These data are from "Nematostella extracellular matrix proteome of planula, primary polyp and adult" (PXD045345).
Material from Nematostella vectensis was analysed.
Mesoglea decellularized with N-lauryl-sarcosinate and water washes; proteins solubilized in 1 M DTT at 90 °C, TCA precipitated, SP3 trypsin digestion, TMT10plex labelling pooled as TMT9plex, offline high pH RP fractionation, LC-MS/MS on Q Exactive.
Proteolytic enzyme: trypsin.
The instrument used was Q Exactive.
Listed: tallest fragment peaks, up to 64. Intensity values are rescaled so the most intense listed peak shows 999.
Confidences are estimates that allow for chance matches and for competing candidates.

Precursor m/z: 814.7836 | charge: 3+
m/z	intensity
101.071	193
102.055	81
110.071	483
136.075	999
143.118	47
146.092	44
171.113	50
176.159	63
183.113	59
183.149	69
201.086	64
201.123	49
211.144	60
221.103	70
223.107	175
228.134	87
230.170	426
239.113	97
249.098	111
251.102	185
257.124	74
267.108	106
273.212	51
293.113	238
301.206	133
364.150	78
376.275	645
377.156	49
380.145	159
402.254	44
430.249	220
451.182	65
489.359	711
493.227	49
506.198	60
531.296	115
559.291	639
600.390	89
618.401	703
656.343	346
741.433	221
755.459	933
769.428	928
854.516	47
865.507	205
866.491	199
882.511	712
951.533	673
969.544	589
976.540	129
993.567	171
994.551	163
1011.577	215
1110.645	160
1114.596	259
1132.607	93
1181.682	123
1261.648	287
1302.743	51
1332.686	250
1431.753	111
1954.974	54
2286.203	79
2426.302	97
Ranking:
1. [TMT6plex]-AEEPILSYEAVQQHELK[TMT6plex]	99%
Elemental formula: C104[13C]8H178N24[15N]2O34; Theoretical neutral mass: 2441.3208 Da; Precursor mass error: +3.3 ppm; Bond coverage: 15 of 16; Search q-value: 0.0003; Measured neutral mass: 2441.329 Da
Fragment assignments: 101.071 -> imm(Q), 102.055 -> imm(E), 110.071 -> imm(H), 136.075 -> imm(Y), 143.118 -> int(AV-CO), 171.113 -> int(AV), 183.113 -> int(LS-H2O), 183.149 -> int(PI-CO), 201.086 -> int(EA), 201.123 -> int(LS), 211.144 -> int(PI), 223.107 -> int(SY-CO), 228.134 -> int(VQ), 230.170 -> cleaved tag, 239.113 -> int(HE-CO), 249.098 -> int(HE-H2O), 251.102 -> int(SY), 257.124 -> int(QQ), 267.108 -> int(HE), 273.212 -> a1+, 293.113 -> int(YE), 301.206 -> b1+, 364.150 -> int(YEA), 376.275 -> y1+, 380.145 -> int(SYE), 402.254 -> a2+, 430.249 -> b2+, 451.182 -> int(SYEA), 489.359 -> y2+, 493.227 -> int(LSYE), 531.296 -> a3+, 559.291 -> b3+, 600.390 -> y3-H2O+, 618.401 -> y3+, 656.343 -> b4+, 741.433 -> a5+, 755.459 -> y4+, 769.428 -> b5+, 854.516 -> a6+, 865.507 -> y5-H2O+, 866.491 -> y5-NH3+, 882.511 -> b6+, 951.533 -> b7-H2O+, 969.544 -> b7+, 993.567 -> y6-H2O+, 994.551 -> y6-NH3+, 1011.577 -> y6+, 1110.645 -> y7+, 1114.596 -> b8-H2O+, 1132.607 -> b8+, 1181.682 -> y8+, 1261.648 -> b9+, 1332.686 -> b10+, 1431.753 -> b11+